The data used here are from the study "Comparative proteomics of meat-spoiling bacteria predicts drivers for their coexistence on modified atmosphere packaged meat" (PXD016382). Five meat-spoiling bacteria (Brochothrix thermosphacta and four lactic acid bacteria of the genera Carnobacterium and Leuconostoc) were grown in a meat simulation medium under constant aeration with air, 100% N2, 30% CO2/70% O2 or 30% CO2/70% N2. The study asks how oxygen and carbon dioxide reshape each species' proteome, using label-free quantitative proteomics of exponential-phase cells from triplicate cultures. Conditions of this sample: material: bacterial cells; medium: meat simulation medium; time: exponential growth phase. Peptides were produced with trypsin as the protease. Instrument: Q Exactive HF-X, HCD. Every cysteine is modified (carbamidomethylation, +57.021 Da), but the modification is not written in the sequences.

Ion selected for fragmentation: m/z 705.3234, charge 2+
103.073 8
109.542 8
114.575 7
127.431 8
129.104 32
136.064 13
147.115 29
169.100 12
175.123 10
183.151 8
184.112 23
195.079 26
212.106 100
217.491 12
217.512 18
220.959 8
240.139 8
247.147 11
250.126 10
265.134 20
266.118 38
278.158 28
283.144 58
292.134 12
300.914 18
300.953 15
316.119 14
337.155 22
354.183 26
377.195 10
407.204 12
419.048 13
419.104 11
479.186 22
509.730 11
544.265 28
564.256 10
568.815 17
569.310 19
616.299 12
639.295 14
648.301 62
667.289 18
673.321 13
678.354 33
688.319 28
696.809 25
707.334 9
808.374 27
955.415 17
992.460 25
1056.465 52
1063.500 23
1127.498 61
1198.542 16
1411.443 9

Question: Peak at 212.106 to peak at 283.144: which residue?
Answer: Gap of 71.038 observed, consistent with residue mass 71.037 for alanine (A).

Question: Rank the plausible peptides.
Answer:
1. NPAATM[+15.9949]TYHEMK (confidence 0.99)

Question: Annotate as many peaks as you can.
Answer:
| m/z | ion |
|---|---|
| 129.10 | y1-H2O |
| 147.12 | y1 |
| 169.10 | internal-PA |
| 184.11 | a2 |
| 195.08 | b2-NH3 |
| 212.11 | b2 |
| 240.14 | internal-PAA |
| 265.13 | b3-H2O |
| 266.12 | b3-NH3 |
| 278.16 | y2 |
| 283.14 | b3 |
| 337.16 | b4-NH3 |
| 354.18 | b4 |
| 407.20 | y3 |
| 544.27 | y4 |
| 564.26 | y9(2+) |
| 616.30 | y11-CH4SO(2+) |
| 639.30 | y11-H2O(2+) |
| 648.30 | y11(2+) |
| 673.32 | precursor-CH4SO(2+) |
| 696.81 | precursor-NH3(2+) |
| 707.33 | y5 |
| 808.37 | y6 |
| 955.42 | y7 |
| 992.46 | y8-CH4SO |
| 1056.47 | y8 |
| 1063.50 | y9-CH4SO |
| 1127.50 | y9 |
| 1198.54 | y10 |

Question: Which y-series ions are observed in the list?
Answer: y1, y2, y3, y4, y5, y6, y7, y8, y9, y10 and y11.